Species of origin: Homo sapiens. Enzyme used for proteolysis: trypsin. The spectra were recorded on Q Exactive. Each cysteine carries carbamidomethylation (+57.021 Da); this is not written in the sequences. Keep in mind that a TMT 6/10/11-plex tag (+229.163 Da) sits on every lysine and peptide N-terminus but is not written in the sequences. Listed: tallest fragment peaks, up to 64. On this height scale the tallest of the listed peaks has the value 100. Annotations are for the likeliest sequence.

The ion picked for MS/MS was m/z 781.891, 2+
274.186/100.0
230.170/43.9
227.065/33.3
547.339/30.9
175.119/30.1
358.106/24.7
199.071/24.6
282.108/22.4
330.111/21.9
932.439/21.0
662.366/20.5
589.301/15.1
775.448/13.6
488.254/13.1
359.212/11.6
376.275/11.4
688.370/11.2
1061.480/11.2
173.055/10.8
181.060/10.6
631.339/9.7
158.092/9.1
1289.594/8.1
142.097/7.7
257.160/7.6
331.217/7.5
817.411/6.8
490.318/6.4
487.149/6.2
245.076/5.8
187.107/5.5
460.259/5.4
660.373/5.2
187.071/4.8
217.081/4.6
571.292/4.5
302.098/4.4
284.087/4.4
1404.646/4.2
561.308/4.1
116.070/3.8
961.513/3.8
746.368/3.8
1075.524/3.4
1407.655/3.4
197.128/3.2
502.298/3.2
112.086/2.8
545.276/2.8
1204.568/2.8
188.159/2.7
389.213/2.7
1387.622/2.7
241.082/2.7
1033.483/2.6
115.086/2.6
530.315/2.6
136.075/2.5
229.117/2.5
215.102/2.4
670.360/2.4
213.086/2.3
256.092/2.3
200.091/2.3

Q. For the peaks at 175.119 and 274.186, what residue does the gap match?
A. Delta = 99.067; match: valine (V) (residue mass 99.068).

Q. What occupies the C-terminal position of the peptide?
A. R, arginine.

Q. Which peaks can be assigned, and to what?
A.
m/z 175.119: y1+ +R
m/z 274.186: y2+ +V
m/z 389.213: y3+ +D
m/z 502.298: y4+ +I
m/z 631.339: y5+ +E
m/z 746.368: y6+ +D
m/z 1075.524: y9+ +TVE
m/z 1204.568: y10+ +E
m/z 359.212: b1+ +E
m/z 488.254: b2+ +E
m/z 589.301: b3+ +T
m/z 688.370: b4+ +V
m/z 817.411: b5+ +E
m/z 932.439: b6+ +D
m/z 1061.480: b7+ +E
m/z 1289.594: b9+ +ID
m/z 158.092: y1-NH3+
m/z 257.160: y2-NH3+
m/z 571.292: b3-H2O+
m/z 670.360: b4-H2O+
m/z 331.217: a1+
m/z 460.259: a2+
m/z 561.308: a3+
m/z 660.373: a4+
m/z 1033.483: a7+
m/z 187.107: internal DV-CO
m/z 215.102: internal DV
m/z 217.081: internal ED-CO
m/z 227.065: internal ED-H2O
m/z 229.117: internal VE
m/z 245.076: internal ED
m/z 112.086: R-NH3 immonium
m/z 230.170: intact tag

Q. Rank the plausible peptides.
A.
  EETVEDEIDVR (almost certain)

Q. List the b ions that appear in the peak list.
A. b1, b2, b3, b4, b5, b6, b7 and b9.

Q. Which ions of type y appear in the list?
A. y1, y2, y3, y4, y5, y6, y9 and y10.

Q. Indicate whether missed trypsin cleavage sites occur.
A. The peptide contains none.

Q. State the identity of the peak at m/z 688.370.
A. The signal at m/z 688.370 corresponds to b4+, namely the first 4 residues (EETV), charge 1+.